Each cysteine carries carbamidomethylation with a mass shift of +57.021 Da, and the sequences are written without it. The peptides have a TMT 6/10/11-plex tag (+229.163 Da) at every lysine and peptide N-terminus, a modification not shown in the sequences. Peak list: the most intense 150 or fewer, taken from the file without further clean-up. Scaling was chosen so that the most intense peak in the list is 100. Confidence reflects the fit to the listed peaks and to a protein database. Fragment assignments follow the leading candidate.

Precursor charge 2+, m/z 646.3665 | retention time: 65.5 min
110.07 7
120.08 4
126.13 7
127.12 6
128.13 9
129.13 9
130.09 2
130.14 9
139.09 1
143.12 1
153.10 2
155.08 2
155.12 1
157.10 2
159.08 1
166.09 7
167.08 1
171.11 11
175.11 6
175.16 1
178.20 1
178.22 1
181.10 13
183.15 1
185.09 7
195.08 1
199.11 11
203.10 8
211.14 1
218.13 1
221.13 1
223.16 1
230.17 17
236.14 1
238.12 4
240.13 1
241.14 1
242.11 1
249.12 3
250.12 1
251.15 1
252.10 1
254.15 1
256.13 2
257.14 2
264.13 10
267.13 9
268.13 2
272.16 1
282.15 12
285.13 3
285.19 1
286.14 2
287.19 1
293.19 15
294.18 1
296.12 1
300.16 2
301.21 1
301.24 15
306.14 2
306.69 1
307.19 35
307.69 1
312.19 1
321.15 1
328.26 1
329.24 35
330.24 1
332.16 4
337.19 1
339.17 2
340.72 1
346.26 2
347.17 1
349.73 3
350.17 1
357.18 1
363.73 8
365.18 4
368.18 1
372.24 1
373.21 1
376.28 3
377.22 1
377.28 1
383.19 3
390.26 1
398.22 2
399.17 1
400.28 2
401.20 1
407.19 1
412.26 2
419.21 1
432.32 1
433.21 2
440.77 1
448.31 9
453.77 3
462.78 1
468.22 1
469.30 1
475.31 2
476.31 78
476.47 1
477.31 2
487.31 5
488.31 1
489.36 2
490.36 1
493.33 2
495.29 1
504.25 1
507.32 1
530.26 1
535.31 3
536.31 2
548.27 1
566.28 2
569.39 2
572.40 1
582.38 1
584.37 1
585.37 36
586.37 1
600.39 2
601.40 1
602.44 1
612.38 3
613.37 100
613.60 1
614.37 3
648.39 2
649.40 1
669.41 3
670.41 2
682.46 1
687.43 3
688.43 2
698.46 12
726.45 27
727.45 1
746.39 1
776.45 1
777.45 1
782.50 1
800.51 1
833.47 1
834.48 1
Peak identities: 166.09 y1 +F, 267.13 y2 +T, 368.18 y3 +T, 566.28 y5 +PT, 329.24 b1 +V, 476.31 b2 +F, 613.37 b3 +H, 726.45 b4 +L, 363.73 b4^2+, 412.26 b5^2+ +P, 462.78 b6^2+ +T, 249.12 y2-H2O, 350.17 y3-H2O, 548.27 y5-H2O, 453.77 b6-H2O^2+, 301.24 a1, 448.31 a2, 585.37 a3, 698.46 a4, 171.11 int. PT-CO, 175.11 int. TT-CO, 181.10 int. PT-H2O, 183.15 int. LP-CO, 185.09 int. TT-H2O, 199.11 int. PT, 203.10 int. TT, 211.14 int. LP, 223.16 int. HL-CO, 251.15 int. HL, 257.14 int. FH-CO, 282.15 int. PTT-H2O, 285.13 int. FH, 294.18 int. LPT-H2O, 300.16 int. PTT, 312.19 int. LPT, 398.22 int. FHL, 401.20 int. PTTT, 110.07 Imm-H, 120.08 Imm-F, 230.17 cleaved tag, 126.13 reporter, 127.12 reporter, 128.13 reporter, 129.13 reporter, 130.14 reporter, 330.24 b1 isotope, 477.31 b2 isotope, 586.37 a3 isotope, 614.37 b3 isotope, 727.45 b4 isotope
Leading candidate: VFHLPTTTF
Certainty: almost certain, 99%
Molecular formula: C60[13C]4H95N12[15N]O15
Theoretical neutral mass: 1290.7175 Da
Matched intensity: 73%
From protein: 2-oxoglutarate dehydrogenase complex component E1 (Ogdh, Q60597)
Position in protein: 185-193
Taxon: Mus musculus
Residues whose order the peaks leave open: none

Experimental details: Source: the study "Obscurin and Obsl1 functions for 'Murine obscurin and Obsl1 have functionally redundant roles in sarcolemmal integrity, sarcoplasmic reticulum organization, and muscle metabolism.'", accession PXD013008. Sample from Mus musculus. Sample conditions: run type: fraction series; material: soleus muscle. Peptides were produced with trypsin as the protease. MS/MS on LTQ Orbitrap Elite, fragmentation by HCD.